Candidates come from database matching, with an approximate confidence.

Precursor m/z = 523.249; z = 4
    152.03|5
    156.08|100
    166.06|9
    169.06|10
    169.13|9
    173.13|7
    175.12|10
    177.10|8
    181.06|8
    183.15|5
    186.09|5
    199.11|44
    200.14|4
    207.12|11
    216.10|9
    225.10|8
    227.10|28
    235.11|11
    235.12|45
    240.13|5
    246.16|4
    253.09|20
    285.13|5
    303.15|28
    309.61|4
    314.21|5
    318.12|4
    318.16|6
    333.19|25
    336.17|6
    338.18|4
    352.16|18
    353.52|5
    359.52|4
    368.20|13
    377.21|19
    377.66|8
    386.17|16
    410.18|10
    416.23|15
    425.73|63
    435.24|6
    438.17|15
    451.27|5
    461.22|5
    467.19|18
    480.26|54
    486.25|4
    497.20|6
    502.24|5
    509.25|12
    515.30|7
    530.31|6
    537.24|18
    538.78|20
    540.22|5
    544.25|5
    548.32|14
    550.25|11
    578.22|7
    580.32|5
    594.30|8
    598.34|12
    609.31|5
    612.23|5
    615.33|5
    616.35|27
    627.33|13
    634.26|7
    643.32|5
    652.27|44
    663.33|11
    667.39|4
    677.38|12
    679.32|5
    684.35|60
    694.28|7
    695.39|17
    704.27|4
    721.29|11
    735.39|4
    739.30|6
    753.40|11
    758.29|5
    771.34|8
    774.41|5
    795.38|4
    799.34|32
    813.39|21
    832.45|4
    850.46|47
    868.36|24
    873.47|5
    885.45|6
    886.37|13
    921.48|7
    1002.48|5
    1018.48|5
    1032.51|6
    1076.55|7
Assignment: GQDHVDFSQPEPHTVLFH, probability 99%
Modified residues: none
Elemental formula: C94H132N26O29
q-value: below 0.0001
Stretches of unproven order: G1-Q2, D3-H4, P10-E11
Interpreted peaks: y1 (156.08); b2-NH3 (169.06); b2 (186.09); int. PE-CO (199.11); int. PH-CO (207.12); int. SQ (216.10); int. DH-CO (225.10); int. PE (227.10); int. FS (235.11); int. PH (235.12); int. DH (253.09); y2-H2O (285.13); y2 (303.15); int. TVL (314.21); b6-NH3^2 (318.12); int. PHT-H2O (318.16); int. PHT (336.17); int. HTV (338.18); int. DHV (352.16); y9^3 (359.52); y6-H2O^2 (368.20); y6^2 (377.21); a4 (410.18); y3 (416.23); y7^2 (425.73); int. PHTV (435.24); b4 (438.17); int. HTVL (451.27); int. PEPH (461.22); int. DHVD (467.19); a5 (509.25); y4 (515.30); b5 (537.24); y9^2 (538.78); int. PHTVL (548.32); y10-NH3^2 (594.30); y5-H2O (598.34); y5 (616.35); b6-H2O (634.26); b6 (652.27); int. PHTVLF (695.39); y6-H2O (735.39); y6 (753.40); b7 (799.34); y7-H2O (832.45); y7 (850.46); b8-H2O (868.36); b8 (886.37); y9 (1076.55)

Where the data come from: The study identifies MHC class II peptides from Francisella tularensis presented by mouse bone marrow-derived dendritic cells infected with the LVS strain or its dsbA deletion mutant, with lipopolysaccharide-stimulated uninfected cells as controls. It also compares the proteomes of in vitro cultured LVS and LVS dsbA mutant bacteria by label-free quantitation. Was there a digestion step? No, the peptides were measured without protease treatment. Instrument of acquisition: Q Exactive.